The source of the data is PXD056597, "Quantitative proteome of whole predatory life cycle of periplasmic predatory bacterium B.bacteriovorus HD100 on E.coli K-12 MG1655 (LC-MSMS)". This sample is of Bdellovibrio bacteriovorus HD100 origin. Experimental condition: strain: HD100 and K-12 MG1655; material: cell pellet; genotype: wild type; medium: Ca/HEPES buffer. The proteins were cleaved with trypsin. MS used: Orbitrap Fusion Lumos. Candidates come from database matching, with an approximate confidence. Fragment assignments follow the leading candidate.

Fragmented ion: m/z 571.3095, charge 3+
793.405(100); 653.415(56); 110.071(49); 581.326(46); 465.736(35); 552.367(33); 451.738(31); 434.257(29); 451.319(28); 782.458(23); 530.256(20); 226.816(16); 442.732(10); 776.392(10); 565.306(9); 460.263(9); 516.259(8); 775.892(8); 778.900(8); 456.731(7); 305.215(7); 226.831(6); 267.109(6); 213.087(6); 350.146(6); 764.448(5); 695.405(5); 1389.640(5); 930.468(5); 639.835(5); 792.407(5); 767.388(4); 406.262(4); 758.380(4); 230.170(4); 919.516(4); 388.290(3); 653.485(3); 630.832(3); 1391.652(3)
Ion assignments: 451.319 = y(1) +K[TMTpro] | 552.367 = y(2) +T | 653.415 = y(3) +T | 782.458 = y(4) +E | 919.516 = y(5) +H | 460.263 = y(5)++ | 639.835 = y(8)++ +FPD | 434.257 = b(1) +[TMTpro]-E | 581.326 = b(2) +F | 793.405 = b(4) +PD | 930.468 = b(5) +H | 465.736 = b(5)++ | 530.256 = b(6)++ +E | 764.448 = y(4)-H2O | 630.832 = y(8)-H2O++ | 456.731 = b(5)-H2O++ | 406.262 = a(1) | 565.306 = precursor-H2O+++ | 213.087 = int(PD) | 267.109 = int(HE) | 350.146 = int(PDH) | 110.071 = H immonium | 305.215 = tag ion
Ranked matches: {"[TMTpro]-EFPDHETTK[TMTpro]": "99%"}
Formula: C64[13C]14H120N14[15N]4O24; Cleavages seen: 7 of 8; Protein: Putative periplasmic protease (Bd1271, Q6MNI3); Residues: 234-242; Precursor neutral mass: 1710.907 Da; Stretches of unproven order: P3-D4